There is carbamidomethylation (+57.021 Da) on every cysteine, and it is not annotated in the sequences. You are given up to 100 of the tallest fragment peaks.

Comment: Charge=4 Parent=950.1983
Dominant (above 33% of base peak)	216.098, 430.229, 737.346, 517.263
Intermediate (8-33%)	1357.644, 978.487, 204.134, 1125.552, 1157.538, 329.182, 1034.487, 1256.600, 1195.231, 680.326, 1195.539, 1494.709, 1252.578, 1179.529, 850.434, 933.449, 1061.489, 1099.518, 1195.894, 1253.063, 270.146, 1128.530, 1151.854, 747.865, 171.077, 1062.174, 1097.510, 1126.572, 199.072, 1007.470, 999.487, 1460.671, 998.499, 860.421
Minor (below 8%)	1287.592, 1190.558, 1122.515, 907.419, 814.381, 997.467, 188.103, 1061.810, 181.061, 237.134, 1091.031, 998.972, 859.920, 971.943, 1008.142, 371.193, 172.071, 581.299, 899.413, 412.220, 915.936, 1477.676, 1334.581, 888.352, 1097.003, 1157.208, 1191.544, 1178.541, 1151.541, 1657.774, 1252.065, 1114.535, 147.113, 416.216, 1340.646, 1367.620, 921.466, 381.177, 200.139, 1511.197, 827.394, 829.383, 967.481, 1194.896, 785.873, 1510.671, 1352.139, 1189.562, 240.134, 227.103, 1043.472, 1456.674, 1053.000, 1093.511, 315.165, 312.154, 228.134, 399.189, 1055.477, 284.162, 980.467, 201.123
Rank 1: TNLSSLYTSEKAFYAEYTAYHTMFGAIGYSPEGK
Assignment confidence: almost certain
PTMs: none
Calculated mass: 3796.7607 Da
Error: +0.9 ppm
Explained intensity: 58%
Bond coverage: 23 of 33
Taxon: Bdellovibrio bacteriovorus
Neutral mass: 3796.764 Da
Residues whose order the peaks leave open: T1-N2, S5-S9, E10-K11, E16-A19, P31-E32
Interpreted peaks: y1 147.113; a2 188.103; b2-NH3 199.072; int. KA 200.139; int. LS 201.123; y2 204.134; b2 216.098; int. PE 227.103; int. NL 228.134; b3-NH3 312.154; y3-H2O 315.165; b3 329.182; b4-NH3 399.189; y4-H2O 412.220; b4 416.216; y4 430.229; y5 517.263; y6 680.326; y7 737.346; y14++ 747.865; b21+++ 814.381; y15++ 829.383; y8 850.434; y9 921.466; b9 967.481; y10 978.487; y19++ 1061.489; y20++ 1097.003; y20++ isotope 1097.510; y11 1125.552; y31+++ 1157.208; y31+++ isotope 1157.538; y21++ 1178.541; y32+++ 1194.896; y32+++ isotope 1195.231; y22++ 1252.065; y12 1256.600; y23++ 1287.592; y13 1357.644; y14-NH3 1477.676; y14 1494.709; y15 1657.774

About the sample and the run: Digested with trypsin. Peptides were fragmented with HCD.